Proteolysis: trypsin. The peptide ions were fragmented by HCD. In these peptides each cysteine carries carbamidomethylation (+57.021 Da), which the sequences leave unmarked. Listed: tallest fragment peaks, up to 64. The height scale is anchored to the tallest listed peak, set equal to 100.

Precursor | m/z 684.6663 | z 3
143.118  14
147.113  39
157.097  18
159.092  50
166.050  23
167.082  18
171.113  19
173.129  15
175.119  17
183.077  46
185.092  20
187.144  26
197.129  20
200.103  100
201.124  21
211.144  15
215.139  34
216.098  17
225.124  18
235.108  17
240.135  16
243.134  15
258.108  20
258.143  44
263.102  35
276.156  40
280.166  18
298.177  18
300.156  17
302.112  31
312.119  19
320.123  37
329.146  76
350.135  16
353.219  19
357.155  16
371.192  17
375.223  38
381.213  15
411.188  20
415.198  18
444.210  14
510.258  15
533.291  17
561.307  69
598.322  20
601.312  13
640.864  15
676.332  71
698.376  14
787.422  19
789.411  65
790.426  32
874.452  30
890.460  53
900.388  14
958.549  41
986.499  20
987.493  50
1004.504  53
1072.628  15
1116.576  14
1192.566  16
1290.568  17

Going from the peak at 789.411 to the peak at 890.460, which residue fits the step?
Spacing 101.049 -> threonine (T), residue mass 101.048.

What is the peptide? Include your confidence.
* AQEIGVFDGMNTLDWVEK (0.99)

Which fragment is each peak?
mz,ion
143.118,int. IG-CO
147.113,y(1)
157.097,int. GV
159.092,W immonium
171.113,int. IG
183.077,b(2)-NH3
187.144,int. TL-CO
197.129,int. TL-H2O
200.103,b(2)
215.139,int. TL
216.098,int. NT
225.124,int. EI-H2O
235.108,int. FD-CO
243.134,int. EI
258.108,int. QE
258.143,y(2)-H2O
263.102,int. FD
276.156,y(2)
300.156,int. EIG
302.112,int. DW
312.119,b(3)-NH3
320.123,int. FDG
329.146,b(3)
371.192,int. QEI
375.223,y(3)
415.198,int. LDW
444.210,int. NTLD
561.307,y(4)
598.322,b(6)
676.332,y(5)
789.411,y(6)
890.460,y(7)
986.499,y(8)-H2O
1004.504,y(8)
1192.566,y(10)
1290.568,y(11)-NH3

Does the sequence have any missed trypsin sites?
No.

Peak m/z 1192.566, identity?
At m/z 1192.566 the ion is y(10), which denotes the last 10 residues (GMNTLDWVEK), charge 1+.

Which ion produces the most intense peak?
m/z 200.103 is due to b(2), that is, the first 2 residues (AQ), charge 1+.